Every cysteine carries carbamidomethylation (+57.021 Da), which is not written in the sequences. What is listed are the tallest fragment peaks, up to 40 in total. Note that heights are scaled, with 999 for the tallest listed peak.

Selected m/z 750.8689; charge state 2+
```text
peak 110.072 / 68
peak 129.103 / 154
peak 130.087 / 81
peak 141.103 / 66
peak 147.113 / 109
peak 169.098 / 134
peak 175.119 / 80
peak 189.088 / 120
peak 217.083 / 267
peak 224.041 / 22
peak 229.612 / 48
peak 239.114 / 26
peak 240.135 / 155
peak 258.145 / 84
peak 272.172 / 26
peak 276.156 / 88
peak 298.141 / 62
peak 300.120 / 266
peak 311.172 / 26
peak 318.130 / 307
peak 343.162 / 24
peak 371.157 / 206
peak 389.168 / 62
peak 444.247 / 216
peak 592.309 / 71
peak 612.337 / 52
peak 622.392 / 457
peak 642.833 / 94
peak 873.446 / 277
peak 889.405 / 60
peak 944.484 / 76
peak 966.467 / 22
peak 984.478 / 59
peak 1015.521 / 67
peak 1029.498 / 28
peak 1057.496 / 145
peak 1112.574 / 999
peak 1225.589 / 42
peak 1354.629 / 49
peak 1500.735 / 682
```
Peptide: unassigned
Precursor neutral mass: 1499.723 Da

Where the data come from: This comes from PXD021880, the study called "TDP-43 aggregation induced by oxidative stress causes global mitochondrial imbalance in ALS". The biological source of the sample is Mus musculus. Protease for the digest: trypsin. Which instrument? Q Exactive HF. Where isotope peaks gave a fragment's charge, it was converted to its singly charged m/z.